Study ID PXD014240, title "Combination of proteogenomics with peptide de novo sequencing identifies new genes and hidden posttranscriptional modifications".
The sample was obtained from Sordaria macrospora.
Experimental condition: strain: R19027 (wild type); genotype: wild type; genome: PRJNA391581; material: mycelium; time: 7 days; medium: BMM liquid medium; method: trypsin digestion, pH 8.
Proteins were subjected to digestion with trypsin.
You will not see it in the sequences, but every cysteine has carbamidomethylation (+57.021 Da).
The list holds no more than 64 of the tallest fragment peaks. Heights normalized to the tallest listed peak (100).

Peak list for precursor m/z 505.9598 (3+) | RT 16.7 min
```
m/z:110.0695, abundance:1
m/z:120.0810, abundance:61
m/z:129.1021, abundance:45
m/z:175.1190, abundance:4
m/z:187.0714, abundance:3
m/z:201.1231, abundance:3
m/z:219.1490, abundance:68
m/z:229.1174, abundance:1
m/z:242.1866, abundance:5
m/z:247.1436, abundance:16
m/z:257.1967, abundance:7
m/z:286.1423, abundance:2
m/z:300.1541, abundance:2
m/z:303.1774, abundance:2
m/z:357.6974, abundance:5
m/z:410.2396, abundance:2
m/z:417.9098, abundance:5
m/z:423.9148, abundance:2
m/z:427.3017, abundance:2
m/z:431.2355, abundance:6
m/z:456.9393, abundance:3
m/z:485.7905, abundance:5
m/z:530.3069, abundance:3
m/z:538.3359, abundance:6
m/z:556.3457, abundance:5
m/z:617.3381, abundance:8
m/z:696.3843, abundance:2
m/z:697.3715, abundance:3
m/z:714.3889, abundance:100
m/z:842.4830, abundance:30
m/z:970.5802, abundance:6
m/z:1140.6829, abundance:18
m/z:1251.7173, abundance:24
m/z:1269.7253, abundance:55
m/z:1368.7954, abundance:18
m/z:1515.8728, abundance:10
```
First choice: FVEGLKKPSVQQR, 0.99
PTMs: none; Molecular formula: C68H114N20O19; Share of listed intensity explained: 87%; Backbone bonds with an ion: 11 of 12; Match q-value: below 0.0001; Protein: Trehalose-6-phosphate synthase (SMACR_06043, A0A8S8ZHB7); Protein's organism: Sordaria macrospora; Neutral mass: 1514.858 Da; Residues whose order the peaks leave open: G4-L5
Peak assignments: y6+ at 714.3889, a2+ at 219.1490, immonium F at 120.0810, y11+ at 1269.7253, y7+ at 842.4830, y11-H2O+ at 1251.7173, y10+ at 1140.6829, y12+ at 1368.7954, b2+ at 247.1436, parent+ at 1515.8728, y5+ at 617.3381, int(KK) at 257.1967, y8+ at 970.5802, y3+ at 431.2355, y6++ at 357.6974, int(LK) at 242.1866, y8++ at 485.7905, y1+ at 175.1190, int(EG) at 187.0714, y4+ at 530.3069, y12+++ at 456.9393, int(VE-CO) at 201.1231, int(EGL) at 300.1541, y6-H2O+ at 696.3843, y2+ at 303.1774, y11+++ at 423.9148, int(GLKK) at 427.3017, int(VE) at 229.1174